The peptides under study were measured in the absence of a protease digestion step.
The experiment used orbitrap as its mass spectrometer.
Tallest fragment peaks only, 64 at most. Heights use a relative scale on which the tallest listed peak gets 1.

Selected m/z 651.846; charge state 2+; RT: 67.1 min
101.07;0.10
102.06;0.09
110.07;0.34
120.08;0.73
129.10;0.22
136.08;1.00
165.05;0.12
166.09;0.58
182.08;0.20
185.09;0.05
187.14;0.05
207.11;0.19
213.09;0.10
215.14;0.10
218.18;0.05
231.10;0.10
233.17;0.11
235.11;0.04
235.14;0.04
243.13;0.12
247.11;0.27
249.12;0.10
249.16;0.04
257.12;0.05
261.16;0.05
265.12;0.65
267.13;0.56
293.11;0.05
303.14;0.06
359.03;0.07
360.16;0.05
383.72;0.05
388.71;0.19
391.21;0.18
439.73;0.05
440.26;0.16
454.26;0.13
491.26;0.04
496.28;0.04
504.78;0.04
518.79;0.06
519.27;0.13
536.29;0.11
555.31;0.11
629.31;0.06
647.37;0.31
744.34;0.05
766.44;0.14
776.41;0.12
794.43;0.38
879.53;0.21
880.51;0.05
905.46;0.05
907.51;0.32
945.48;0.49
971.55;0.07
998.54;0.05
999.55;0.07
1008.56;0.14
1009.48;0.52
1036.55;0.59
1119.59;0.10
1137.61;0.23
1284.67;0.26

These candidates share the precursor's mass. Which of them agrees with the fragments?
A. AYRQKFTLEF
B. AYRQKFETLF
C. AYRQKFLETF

C; AYRQKFLETF.

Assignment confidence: 0.99
What each peak is: 166.09 -> y1 | 267.13 -> y2 | 235.11 -> b2 | 391.21 -> b3 | 519.27 -> b4 | 647.37 -> b5 | 794.43 -> b6 | 907.51 -> b7 | 454.26 -> b7^2+ | 1036.55 -> b8 | 518.79 -> b8^2+ | 1137.61 -> b9 | 249.12 -> y2-H2O | 776.41 -> b6-H2O | 388.71 -> b6-H2O^2+ | 1119.59 -> b9-H2O | 207.11 -> a2 | 766.44 -> a6 | 1008.56 -> a8 | 213.09 -> int ET-H2O | 215.14 -> int LE-CO | 231.10 -> int ET | 233.17 -> int FL-CO | 243.13 -> int LE | 261.16 -> int FL | 101.07 -> imm Q | 102.06 -> imm E | 120.08 -> imm F | 136.08 -> imm Y